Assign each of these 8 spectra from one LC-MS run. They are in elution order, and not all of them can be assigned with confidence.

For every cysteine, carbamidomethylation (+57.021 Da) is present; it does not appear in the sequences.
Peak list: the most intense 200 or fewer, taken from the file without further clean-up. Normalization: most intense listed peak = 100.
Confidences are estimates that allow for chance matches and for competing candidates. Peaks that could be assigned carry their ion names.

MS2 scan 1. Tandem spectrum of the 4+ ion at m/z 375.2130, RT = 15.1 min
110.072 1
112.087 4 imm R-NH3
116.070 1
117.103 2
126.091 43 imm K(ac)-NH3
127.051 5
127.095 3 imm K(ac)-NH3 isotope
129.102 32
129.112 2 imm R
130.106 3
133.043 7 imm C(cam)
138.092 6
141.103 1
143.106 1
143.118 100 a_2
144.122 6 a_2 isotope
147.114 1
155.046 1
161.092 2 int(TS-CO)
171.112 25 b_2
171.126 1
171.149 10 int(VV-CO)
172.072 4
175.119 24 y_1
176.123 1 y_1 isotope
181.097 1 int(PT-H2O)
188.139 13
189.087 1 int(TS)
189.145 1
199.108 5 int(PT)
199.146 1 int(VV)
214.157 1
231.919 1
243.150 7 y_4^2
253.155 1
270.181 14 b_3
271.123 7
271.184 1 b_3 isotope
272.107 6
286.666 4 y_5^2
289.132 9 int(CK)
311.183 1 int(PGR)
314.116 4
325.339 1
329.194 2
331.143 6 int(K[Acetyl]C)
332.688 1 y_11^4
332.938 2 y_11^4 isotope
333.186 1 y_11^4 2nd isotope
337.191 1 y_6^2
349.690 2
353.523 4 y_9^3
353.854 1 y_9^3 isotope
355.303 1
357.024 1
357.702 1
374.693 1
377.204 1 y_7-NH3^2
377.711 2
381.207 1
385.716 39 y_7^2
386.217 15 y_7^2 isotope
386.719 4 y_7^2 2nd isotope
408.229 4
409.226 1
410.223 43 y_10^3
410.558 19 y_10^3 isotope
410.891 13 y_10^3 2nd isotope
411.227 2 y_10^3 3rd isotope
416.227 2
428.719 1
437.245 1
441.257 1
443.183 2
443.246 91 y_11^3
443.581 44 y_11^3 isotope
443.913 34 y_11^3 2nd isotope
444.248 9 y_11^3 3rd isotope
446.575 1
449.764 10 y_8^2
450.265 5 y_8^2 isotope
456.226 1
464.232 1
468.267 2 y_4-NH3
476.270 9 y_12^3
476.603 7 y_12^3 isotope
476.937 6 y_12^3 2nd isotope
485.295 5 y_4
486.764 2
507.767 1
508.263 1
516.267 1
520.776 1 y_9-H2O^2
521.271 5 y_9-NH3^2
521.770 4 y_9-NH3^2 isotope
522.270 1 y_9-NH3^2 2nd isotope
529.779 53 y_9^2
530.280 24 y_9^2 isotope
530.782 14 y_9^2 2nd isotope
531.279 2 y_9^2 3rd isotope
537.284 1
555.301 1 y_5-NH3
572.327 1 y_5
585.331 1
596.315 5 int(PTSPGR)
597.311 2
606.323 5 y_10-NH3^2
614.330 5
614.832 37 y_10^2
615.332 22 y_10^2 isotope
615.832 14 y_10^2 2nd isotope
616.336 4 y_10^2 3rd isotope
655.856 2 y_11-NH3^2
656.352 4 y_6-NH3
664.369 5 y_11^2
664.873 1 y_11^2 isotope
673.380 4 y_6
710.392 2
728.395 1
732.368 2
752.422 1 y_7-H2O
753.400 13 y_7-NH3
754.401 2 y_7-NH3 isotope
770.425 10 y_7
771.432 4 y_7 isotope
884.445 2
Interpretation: AVVK[Acetyl]CKPTSPGRR (98%)

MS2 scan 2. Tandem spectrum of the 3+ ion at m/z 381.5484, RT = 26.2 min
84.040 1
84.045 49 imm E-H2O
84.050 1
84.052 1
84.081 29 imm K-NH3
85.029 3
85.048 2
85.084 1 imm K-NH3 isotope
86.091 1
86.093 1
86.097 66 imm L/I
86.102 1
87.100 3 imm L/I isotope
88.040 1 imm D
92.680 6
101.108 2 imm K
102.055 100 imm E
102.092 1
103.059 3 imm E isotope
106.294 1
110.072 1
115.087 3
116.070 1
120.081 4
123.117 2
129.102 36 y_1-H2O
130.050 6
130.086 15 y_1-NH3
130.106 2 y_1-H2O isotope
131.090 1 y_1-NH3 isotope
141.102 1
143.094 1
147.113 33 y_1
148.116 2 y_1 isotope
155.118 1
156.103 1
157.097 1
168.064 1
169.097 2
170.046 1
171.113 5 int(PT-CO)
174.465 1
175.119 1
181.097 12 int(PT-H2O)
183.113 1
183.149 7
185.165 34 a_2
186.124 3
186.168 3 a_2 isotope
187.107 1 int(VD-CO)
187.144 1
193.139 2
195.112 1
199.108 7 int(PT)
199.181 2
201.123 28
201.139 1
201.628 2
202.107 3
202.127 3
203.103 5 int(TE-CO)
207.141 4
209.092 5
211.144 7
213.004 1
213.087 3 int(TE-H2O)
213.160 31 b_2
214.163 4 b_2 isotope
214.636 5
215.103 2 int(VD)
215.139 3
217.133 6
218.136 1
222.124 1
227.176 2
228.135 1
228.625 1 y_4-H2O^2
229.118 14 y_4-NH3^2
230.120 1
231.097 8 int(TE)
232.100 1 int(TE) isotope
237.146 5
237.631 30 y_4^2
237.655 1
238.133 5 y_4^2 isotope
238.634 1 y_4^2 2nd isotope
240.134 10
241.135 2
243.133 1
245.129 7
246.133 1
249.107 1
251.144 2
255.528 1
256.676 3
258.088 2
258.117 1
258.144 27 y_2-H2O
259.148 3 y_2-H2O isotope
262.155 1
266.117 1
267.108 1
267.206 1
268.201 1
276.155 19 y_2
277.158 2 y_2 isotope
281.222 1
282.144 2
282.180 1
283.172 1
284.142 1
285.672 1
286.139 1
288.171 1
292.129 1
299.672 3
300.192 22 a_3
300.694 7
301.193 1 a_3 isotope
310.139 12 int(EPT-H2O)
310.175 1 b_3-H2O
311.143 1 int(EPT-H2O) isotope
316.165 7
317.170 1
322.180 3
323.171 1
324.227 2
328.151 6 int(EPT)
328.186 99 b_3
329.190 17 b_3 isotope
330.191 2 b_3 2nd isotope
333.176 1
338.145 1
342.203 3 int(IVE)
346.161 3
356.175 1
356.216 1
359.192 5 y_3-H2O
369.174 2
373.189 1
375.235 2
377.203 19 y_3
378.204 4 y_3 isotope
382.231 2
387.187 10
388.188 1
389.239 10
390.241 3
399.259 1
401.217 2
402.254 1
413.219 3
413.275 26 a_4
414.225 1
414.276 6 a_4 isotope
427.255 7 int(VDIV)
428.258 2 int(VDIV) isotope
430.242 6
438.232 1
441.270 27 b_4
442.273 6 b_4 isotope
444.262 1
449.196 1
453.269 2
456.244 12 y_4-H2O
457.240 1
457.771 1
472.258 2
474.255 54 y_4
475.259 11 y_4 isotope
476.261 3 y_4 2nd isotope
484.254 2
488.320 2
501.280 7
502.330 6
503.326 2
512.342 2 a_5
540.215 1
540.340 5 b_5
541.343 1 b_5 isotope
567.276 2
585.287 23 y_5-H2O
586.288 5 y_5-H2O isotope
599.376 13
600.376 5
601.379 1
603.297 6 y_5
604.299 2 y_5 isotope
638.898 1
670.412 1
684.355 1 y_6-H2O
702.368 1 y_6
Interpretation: LVDIVEPTEK (99%)

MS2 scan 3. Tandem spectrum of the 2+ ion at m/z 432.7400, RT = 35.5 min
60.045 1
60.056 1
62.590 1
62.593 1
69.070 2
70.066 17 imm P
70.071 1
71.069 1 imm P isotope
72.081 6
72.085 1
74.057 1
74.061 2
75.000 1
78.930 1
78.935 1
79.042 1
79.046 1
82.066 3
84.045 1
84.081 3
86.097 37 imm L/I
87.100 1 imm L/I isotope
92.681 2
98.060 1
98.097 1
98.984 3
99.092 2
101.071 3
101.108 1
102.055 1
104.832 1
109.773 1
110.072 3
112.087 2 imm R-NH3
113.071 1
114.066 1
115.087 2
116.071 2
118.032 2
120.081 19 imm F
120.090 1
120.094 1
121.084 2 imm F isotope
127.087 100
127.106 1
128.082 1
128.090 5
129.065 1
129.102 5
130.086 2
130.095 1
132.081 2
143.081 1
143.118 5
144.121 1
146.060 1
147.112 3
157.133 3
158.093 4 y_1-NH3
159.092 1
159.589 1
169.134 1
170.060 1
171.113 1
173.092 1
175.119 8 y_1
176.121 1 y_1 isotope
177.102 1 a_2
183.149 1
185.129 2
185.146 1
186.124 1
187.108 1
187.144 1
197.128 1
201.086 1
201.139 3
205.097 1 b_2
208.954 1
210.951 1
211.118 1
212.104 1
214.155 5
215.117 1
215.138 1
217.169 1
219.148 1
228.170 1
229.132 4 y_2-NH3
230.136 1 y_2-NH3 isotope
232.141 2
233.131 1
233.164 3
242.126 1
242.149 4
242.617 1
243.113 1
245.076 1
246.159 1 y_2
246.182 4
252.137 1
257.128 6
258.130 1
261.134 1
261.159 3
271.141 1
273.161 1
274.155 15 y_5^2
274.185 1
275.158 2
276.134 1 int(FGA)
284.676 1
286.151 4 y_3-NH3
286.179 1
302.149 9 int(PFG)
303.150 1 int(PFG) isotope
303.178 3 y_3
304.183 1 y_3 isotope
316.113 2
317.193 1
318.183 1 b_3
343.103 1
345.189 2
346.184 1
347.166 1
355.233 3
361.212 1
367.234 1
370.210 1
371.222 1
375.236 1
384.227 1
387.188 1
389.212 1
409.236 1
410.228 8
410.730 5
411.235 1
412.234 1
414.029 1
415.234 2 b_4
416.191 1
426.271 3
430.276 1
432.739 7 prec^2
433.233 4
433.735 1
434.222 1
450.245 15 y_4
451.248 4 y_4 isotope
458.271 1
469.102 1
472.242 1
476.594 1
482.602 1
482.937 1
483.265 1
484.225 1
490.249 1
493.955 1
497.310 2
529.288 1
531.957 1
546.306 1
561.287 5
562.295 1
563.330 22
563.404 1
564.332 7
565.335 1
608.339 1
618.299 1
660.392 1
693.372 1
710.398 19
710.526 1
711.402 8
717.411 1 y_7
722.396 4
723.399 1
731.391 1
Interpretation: FGLPFGAR (70%); or none of these (30%)

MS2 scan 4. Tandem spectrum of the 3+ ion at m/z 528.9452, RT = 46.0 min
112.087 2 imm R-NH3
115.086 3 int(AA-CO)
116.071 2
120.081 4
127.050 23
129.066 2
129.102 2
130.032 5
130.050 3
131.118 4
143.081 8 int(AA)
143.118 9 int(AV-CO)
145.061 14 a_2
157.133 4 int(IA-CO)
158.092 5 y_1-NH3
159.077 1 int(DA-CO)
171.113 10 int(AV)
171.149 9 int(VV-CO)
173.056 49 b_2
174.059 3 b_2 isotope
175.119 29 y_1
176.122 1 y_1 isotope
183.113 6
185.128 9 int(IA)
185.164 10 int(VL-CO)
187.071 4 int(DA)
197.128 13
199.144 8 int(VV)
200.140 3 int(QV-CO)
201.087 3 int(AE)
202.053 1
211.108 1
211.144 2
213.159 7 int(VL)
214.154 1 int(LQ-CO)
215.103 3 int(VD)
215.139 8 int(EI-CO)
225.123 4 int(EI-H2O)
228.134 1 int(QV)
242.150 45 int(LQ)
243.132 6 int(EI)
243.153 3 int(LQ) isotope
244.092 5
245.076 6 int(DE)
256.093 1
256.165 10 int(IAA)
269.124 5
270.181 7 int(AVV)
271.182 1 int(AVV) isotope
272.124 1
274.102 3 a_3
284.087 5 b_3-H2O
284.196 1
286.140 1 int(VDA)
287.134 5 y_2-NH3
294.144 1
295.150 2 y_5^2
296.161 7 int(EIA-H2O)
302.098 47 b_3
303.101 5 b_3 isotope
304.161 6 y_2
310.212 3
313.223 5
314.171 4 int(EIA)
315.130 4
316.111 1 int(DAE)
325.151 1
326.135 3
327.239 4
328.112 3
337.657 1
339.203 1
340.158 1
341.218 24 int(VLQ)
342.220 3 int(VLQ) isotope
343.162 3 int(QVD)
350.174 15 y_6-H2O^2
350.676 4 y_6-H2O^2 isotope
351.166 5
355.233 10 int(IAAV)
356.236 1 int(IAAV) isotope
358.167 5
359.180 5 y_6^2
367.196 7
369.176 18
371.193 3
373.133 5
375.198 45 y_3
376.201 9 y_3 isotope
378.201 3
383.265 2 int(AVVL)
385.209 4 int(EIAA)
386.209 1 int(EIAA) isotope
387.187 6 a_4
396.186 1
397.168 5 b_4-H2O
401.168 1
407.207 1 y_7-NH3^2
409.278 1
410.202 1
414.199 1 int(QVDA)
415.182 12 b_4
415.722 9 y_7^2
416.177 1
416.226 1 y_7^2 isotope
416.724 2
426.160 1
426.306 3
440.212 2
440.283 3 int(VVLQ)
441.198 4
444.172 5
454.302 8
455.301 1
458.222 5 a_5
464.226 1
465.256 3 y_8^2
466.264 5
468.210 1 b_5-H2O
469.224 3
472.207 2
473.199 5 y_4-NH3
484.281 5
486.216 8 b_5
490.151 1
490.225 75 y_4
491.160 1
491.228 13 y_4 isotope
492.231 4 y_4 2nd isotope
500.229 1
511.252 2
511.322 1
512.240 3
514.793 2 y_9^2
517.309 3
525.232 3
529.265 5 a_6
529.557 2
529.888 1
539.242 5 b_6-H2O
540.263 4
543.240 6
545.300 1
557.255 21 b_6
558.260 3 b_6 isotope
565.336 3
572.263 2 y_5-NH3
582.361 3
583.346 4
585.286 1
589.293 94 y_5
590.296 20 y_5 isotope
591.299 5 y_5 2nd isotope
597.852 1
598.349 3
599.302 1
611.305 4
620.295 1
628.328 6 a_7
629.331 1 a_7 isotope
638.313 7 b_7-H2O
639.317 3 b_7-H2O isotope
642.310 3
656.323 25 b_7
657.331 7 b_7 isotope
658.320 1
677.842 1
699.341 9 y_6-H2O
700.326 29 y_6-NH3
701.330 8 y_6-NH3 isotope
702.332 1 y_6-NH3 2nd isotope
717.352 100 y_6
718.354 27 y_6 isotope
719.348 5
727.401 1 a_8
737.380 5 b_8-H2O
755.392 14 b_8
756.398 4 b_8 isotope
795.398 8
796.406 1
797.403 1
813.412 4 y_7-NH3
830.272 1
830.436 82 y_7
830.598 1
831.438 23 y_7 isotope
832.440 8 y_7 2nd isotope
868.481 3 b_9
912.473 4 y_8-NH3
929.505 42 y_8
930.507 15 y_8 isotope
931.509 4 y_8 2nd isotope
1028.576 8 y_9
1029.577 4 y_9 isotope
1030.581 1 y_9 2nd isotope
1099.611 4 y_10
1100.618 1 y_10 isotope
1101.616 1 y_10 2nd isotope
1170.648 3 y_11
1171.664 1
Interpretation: GDEIAAVVLQVDAER (99%)

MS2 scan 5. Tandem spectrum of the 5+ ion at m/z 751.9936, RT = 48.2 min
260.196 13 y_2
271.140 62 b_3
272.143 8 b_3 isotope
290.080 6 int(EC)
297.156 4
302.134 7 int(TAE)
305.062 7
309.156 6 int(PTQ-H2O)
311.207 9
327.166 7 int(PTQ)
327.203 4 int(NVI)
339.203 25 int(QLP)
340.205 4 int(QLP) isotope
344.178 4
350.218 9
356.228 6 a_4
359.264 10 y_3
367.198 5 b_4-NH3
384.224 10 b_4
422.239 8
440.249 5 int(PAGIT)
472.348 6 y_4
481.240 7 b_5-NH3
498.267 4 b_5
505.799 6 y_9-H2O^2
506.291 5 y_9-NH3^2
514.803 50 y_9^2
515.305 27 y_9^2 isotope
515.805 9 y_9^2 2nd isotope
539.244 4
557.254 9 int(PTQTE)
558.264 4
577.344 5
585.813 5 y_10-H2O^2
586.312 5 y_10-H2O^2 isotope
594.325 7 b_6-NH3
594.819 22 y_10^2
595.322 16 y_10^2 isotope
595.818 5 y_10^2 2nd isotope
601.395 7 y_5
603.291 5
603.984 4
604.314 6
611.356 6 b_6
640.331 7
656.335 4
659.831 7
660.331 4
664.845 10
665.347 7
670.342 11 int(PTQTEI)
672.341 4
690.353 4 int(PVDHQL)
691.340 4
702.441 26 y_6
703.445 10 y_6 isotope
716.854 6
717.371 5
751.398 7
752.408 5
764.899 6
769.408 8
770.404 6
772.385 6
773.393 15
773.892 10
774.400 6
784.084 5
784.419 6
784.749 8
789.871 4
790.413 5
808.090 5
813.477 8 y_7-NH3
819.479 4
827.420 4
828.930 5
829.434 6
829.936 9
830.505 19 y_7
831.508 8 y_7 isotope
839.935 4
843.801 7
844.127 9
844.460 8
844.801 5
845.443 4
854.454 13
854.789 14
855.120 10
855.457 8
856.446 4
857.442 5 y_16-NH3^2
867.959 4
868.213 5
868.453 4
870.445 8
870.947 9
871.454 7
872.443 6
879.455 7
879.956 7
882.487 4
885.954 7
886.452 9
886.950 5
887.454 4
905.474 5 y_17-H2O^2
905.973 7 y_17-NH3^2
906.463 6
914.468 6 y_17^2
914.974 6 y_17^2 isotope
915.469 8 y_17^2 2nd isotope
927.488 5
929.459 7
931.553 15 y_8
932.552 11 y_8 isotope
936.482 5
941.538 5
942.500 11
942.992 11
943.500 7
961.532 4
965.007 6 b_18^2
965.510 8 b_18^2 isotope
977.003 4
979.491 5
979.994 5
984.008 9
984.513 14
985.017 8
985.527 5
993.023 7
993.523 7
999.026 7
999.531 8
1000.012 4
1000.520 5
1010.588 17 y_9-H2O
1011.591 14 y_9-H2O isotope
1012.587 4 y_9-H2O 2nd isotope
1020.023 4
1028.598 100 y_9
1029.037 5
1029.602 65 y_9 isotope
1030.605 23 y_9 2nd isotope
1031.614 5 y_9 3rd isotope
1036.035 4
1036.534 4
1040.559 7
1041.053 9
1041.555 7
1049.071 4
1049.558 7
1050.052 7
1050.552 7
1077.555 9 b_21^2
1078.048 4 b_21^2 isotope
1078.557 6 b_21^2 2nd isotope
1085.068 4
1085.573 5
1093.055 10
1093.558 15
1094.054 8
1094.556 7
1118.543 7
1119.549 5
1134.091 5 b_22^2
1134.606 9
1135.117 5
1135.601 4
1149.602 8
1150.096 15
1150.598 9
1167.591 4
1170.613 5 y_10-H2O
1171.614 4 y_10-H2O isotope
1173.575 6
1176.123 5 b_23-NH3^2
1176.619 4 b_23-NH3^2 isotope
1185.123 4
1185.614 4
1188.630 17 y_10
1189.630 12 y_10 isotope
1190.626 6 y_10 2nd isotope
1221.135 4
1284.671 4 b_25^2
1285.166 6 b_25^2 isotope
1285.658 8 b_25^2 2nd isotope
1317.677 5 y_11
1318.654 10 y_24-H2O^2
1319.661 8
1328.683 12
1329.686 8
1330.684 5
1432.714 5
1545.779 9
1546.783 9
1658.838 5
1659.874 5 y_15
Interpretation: GNVINLSLGFSHPVDHQLPAGITAECPTQTEIVLK (99%)

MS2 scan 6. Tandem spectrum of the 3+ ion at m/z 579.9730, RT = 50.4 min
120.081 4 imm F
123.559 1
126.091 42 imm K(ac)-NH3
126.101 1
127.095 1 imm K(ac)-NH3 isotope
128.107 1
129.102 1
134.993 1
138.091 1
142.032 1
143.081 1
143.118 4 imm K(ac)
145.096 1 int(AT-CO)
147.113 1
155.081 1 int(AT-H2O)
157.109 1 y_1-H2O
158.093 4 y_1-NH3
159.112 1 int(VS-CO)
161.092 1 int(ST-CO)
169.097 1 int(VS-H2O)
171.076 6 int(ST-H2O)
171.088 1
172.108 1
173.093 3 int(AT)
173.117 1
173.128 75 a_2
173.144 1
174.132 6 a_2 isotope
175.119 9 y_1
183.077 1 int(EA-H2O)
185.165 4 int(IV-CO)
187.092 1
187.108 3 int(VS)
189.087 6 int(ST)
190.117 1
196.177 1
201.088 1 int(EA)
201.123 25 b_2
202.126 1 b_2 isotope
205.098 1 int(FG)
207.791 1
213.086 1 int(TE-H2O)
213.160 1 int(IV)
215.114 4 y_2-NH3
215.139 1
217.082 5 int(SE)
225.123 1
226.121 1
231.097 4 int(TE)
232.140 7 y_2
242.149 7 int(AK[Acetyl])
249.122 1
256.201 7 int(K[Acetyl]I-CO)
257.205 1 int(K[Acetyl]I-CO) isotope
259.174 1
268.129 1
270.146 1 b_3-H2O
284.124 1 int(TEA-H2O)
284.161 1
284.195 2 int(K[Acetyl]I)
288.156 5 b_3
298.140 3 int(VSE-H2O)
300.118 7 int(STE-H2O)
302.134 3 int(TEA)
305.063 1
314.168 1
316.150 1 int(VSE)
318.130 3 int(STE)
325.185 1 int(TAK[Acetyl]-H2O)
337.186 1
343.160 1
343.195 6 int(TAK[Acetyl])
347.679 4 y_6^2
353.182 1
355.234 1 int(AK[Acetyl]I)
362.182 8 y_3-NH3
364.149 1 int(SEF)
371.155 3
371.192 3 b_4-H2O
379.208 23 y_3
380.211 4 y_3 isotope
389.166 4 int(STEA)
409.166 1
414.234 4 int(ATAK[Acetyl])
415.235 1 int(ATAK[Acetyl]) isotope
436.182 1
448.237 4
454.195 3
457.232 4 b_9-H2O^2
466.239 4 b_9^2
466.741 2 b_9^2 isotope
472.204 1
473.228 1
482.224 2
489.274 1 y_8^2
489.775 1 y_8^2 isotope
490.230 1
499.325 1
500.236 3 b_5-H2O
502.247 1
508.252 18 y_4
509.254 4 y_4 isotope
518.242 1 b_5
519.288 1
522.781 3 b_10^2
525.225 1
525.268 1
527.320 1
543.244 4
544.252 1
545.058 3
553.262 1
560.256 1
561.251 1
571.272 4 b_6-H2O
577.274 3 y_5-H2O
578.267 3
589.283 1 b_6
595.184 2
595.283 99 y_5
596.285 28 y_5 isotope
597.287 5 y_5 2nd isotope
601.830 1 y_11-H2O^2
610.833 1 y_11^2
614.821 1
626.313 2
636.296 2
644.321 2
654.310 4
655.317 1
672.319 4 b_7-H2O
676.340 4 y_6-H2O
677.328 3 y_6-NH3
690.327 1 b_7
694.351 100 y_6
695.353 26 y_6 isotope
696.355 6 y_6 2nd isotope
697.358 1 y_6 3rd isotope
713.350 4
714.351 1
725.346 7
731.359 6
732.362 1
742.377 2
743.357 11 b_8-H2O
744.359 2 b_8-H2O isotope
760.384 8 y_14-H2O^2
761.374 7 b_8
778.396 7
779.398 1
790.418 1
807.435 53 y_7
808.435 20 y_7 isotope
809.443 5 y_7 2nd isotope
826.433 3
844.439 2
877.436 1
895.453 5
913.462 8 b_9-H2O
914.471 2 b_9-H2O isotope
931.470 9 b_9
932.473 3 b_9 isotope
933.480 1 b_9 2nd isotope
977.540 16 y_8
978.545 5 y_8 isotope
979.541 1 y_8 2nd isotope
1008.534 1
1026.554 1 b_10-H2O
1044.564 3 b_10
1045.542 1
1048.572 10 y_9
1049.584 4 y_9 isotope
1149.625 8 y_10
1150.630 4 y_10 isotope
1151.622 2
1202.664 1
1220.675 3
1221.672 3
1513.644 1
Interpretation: SLSTEATAK[Acetyl]IVSEFGR (99%)

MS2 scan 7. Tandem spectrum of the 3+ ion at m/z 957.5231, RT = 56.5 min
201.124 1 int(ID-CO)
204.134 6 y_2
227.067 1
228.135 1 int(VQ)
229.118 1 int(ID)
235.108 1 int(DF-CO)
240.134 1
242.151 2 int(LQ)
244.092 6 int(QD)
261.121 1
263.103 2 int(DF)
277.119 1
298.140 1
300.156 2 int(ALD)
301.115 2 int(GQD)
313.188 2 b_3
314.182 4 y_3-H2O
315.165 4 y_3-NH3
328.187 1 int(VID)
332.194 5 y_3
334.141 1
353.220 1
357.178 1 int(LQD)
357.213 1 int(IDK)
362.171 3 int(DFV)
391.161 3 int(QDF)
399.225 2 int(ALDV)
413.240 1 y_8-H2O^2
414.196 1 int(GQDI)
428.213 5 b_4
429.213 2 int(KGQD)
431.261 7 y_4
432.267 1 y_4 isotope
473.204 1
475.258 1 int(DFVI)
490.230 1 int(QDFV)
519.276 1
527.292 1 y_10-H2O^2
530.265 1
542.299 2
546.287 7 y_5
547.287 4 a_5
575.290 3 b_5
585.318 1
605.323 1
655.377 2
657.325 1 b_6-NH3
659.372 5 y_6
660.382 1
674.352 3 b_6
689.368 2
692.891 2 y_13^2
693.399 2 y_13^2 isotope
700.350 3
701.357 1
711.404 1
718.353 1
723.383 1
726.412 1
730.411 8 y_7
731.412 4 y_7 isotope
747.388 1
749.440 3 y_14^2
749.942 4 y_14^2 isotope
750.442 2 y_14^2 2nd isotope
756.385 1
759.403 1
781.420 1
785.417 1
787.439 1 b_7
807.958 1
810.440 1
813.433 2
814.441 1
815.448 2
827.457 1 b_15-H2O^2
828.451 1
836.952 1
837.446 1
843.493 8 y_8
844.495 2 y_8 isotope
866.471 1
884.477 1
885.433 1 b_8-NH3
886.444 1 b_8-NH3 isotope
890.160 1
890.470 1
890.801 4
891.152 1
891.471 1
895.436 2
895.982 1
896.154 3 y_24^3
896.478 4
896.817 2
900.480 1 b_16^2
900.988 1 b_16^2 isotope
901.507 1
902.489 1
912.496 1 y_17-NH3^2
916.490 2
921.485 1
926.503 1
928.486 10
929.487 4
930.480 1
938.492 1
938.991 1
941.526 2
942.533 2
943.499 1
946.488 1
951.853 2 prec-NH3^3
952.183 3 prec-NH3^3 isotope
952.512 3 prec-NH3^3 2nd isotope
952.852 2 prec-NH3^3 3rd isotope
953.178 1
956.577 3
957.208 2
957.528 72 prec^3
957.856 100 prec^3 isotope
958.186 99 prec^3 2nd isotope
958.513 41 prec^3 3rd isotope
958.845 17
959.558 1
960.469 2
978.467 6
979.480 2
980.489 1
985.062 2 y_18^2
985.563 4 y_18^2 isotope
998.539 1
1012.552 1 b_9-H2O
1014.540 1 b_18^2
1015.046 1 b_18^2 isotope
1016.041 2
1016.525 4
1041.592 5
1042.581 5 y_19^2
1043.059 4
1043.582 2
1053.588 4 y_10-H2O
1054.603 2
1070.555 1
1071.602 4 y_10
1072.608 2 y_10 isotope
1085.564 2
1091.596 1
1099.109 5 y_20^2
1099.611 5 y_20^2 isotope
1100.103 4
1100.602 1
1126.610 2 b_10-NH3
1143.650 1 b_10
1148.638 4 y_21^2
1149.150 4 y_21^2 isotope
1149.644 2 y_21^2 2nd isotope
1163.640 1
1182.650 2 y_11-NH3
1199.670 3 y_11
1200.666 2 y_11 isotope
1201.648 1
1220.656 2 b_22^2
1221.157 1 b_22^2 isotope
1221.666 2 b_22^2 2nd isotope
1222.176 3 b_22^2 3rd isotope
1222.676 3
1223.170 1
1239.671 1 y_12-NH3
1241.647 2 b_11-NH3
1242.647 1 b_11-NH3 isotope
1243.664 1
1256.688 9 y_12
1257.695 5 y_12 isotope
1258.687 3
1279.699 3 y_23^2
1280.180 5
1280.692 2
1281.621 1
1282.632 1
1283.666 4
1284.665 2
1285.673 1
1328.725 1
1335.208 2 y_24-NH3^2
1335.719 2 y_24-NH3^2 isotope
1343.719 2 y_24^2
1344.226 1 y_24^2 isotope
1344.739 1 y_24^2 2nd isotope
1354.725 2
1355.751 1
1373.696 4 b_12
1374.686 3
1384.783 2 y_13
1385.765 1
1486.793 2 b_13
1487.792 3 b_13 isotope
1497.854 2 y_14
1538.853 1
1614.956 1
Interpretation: ALQDFVIDKIDDLKGQDIIALDVQGK (99%)

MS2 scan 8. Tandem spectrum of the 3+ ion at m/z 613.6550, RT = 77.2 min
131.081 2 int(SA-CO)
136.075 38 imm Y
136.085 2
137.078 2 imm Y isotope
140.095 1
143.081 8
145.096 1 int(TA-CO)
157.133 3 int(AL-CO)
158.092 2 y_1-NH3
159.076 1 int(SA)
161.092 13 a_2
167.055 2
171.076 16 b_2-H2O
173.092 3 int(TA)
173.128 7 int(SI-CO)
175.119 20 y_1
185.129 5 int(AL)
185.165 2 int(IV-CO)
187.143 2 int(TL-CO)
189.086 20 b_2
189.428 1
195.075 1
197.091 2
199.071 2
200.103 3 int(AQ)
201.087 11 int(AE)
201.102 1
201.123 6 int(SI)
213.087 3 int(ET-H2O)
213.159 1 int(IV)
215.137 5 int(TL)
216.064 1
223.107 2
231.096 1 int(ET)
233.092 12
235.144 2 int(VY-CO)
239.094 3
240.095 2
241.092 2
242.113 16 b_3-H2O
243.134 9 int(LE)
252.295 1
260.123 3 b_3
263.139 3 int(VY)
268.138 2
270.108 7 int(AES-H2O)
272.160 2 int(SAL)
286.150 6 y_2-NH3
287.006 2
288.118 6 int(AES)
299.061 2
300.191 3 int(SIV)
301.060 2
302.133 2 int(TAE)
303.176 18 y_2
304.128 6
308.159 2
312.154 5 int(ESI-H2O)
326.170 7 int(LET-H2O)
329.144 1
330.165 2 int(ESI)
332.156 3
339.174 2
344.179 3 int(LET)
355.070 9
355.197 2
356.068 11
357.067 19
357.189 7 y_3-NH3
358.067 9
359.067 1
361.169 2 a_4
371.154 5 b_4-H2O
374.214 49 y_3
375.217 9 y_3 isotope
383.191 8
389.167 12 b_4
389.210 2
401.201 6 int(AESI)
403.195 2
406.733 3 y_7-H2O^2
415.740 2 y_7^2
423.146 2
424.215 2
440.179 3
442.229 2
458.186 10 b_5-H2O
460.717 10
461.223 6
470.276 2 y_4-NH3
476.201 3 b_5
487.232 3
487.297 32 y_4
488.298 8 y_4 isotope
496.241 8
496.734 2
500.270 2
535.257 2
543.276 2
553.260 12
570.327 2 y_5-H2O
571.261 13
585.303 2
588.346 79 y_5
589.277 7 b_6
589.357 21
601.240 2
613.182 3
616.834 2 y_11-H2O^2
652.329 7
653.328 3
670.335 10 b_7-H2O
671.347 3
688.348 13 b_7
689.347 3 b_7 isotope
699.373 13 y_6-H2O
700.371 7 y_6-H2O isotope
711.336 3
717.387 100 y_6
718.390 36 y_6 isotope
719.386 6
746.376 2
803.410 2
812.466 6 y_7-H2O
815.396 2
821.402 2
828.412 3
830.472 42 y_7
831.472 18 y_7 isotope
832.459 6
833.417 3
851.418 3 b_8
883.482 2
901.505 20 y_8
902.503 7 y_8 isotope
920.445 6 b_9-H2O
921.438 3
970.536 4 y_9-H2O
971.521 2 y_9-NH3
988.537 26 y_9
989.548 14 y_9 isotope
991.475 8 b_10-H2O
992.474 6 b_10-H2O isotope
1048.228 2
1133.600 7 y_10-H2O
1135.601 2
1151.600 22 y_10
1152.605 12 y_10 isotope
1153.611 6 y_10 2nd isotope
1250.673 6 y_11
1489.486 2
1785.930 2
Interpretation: STAESIVYSALETLAQR (99%)

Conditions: Recorded for this sample: method: data-dependent acquisition. Digestion: trypsin. How were the ions fragmented? By HCD.